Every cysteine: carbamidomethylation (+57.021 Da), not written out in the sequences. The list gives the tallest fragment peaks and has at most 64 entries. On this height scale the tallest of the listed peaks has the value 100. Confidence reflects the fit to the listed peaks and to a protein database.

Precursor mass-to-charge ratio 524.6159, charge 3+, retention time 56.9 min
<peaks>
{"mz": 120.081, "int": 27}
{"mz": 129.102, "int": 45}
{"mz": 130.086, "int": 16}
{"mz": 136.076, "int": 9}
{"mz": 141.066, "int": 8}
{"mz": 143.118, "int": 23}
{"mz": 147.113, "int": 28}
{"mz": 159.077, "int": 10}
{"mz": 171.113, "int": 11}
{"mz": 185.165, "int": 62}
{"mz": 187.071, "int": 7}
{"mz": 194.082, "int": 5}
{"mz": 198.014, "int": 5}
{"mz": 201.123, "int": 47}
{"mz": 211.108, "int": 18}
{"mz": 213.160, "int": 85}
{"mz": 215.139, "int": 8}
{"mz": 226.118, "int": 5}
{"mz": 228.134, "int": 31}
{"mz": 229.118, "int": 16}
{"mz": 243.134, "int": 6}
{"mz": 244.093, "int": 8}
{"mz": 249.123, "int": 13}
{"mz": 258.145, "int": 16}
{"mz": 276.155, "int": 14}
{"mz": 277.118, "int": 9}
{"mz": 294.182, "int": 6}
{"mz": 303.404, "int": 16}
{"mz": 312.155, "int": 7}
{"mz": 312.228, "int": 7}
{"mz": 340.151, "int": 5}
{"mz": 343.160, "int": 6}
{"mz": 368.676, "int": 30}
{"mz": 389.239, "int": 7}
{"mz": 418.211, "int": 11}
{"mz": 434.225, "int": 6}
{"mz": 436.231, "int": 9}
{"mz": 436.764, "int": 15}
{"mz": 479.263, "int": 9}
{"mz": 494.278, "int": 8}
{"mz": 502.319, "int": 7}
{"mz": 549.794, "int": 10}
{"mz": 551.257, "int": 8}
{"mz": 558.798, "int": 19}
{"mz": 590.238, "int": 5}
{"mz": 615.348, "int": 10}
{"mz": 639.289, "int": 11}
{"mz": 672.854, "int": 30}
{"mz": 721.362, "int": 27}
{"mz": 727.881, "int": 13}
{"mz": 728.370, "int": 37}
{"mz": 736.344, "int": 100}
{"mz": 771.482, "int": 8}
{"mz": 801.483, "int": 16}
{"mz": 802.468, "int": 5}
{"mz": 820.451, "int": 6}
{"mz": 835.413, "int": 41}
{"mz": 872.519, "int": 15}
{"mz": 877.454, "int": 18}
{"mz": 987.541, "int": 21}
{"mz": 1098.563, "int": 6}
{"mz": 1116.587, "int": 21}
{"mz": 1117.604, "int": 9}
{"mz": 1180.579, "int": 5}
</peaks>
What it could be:
1. VQDIEDAGNKLIEK (high)
Mods: none
Elemental formula: C67H114N18O25
Precursor error: +3.6 ppm
Bonds covered: 10 of 13
Marked peaks: 129.10 y(1)-H2O; 130.09 y(1)-NH3; 147.11 y(1); 211.11 b(2)-NH3; 228.13 b(2); 244.09 DAG internal; 258.15 y(2)-H2O; 276.16 y(2); 343.16 b(3); 389.24 y(3); 436.76 y(8)^2; 494.28 y(9)^2; 502.32 y(4); 549.79 y(10)-H2O^2; 558.80 y(10)^2; 672.85 y(12)^2; 727.88 y(13)-H2O^2; 728.37 y(13)-NH3^2; 801.48 y(7); 872.52 y(8); 987.54 y(9); 1116.59 y(10)

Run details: Cleaved with trypsin. Dissociation method: HCD.